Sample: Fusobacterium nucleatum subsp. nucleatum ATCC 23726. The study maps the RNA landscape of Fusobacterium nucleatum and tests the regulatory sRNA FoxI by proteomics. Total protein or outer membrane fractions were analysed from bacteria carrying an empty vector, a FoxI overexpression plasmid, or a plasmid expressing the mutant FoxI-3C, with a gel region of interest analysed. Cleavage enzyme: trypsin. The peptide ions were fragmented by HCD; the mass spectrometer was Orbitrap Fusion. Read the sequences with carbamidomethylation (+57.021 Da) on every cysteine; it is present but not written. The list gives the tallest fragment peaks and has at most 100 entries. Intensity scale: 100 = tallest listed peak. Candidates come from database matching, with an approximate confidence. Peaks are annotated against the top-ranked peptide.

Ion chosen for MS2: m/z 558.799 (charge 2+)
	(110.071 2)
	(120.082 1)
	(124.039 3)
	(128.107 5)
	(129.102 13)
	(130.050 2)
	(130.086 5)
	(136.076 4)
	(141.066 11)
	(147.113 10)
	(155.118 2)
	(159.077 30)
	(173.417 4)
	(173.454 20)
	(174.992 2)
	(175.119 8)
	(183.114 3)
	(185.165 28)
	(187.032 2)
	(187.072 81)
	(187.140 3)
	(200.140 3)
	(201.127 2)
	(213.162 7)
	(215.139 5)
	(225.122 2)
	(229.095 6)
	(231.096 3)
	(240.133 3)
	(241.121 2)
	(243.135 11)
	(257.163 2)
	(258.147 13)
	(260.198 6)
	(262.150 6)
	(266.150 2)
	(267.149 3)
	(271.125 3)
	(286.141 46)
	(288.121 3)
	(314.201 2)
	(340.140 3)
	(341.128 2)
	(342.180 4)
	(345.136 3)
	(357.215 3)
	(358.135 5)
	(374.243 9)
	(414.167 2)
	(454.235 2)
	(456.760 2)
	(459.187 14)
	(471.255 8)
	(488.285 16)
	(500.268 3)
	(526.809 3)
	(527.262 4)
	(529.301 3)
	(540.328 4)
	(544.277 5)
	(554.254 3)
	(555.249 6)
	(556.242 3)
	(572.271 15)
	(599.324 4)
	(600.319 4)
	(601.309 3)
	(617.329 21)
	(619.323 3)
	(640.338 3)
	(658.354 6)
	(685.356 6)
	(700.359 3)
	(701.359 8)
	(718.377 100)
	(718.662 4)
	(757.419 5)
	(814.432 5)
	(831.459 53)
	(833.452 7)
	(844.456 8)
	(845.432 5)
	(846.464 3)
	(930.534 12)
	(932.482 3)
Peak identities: y1 at 147.113, y2 at 260.198, y3 at 374.243, y4 at 488.285, y5 at 617.329, y6 at 718.377, y7 at 831.459, y8 at 930.534, b2 at 187.072, b3 at 286.141, b5 at 500.268, y1-H2O at 129.102, y1-NH3 at 130.086, y3-NH3 at 357.215, y4-NH3 at 471.255, y5-H2O at 599.324, y6-H2O at 700.359, y7-NH3 at 814.432, y8-H2O(2+) at 456.760, a2 at 159.077, a3 at 258.147, VI-CO internal at 185.165, VI internal at 213.162, IT internal at 215.139, NN internal at 229.095, NNI internal at 342.180, ENN internal at 358.135, TENN internal at 459.187
Peptide: GEVITENNIK (99%)
Mods: none | Calculated monoisotopic mass: 1115.5823 Da | Intensity explained: 68% | Bond coverage: 8 of 9 | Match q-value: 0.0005 | Taxon: Fusobacterium nucleatum | Measured neutral mass: 1115.583 Da | Order not shown by the fragments: G1-E2